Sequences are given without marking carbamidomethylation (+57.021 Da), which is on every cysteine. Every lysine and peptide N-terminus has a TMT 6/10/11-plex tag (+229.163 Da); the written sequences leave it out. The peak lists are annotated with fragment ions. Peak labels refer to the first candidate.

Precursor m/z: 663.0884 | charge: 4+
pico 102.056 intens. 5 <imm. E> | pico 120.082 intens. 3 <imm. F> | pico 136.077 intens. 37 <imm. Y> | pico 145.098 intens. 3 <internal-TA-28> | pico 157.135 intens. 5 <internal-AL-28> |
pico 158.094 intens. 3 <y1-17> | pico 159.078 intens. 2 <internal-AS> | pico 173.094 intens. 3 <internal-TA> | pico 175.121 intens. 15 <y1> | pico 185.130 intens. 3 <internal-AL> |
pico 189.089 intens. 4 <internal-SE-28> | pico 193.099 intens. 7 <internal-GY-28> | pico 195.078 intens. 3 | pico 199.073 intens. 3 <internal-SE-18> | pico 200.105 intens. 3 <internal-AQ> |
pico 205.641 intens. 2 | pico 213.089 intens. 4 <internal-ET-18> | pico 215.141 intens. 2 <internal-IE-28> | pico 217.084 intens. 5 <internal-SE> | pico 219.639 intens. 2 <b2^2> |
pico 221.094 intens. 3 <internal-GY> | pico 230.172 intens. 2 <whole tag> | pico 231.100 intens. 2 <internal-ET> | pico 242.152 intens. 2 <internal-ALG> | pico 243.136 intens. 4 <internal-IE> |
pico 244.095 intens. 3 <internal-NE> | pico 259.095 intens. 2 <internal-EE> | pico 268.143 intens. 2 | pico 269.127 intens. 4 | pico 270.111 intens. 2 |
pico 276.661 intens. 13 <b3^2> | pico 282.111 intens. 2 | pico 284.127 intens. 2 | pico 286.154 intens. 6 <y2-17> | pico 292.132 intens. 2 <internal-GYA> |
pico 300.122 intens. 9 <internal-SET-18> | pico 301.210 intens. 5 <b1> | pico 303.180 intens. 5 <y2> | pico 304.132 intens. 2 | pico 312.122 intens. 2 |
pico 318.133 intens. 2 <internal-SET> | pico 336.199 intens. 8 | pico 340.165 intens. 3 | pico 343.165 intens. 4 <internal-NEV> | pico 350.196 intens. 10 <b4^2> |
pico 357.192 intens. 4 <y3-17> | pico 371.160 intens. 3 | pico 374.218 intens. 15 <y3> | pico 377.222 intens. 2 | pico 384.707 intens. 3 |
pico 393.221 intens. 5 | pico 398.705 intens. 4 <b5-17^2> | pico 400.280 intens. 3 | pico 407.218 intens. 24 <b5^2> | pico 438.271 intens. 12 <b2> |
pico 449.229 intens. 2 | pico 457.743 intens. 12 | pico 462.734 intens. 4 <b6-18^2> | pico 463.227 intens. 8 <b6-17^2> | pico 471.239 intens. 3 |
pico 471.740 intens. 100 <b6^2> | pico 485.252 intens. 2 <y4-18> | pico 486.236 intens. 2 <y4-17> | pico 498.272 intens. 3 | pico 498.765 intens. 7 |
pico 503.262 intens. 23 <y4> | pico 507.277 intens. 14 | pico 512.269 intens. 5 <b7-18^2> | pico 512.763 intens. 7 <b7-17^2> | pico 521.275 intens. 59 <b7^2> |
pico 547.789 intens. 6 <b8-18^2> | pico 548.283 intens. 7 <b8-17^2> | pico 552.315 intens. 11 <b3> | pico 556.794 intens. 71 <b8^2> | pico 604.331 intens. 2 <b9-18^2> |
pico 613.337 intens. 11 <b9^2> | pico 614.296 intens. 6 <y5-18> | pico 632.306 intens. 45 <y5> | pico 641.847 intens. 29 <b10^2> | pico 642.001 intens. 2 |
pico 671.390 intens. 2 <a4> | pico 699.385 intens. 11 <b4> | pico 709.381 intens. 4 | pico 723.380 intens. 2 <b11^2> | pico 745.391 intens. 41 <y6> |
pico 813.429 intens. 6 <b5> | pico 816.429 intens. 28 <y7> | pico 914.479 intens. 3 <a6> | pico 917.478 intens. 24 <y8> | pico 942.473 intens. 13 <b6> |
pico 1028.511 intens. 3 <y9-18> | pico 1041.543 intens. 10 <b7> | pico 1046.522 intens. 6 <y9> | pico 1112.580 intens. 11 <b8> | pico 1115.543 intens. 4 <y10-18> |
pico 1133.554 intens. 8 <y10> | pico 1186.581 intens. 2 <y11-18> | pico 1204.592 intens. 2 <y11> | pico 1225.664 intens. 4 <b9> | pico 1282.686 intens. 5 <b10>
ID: AHNFNEVALGYASETAIEEAQR
Confidence: high
Modified residues: only the fixed ones | Precursor mass error: +8.0 ppm | Intensity explained: 90% | Source protein: Glutamate synthase (NADPH), homotetrameric (Dhaf_3501, B8FQ58) | Protein positions: 19-40 | Species: Desulfitobacterium hafniense

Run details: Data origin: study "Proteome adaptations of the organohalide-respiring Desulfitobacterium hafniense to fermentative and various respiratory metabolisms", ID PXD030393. Biological source: Desulfitobacterium hafniense DCB-2. Sample conditions: strain: DCB-2; material: cells; extract: OFF-Gel peptide fraction; fraction: 02. Digestion protease: trypsin. Tandem mass spectra were obtained on Orbitrap Fusion Lumos by means of HCD fragmentation.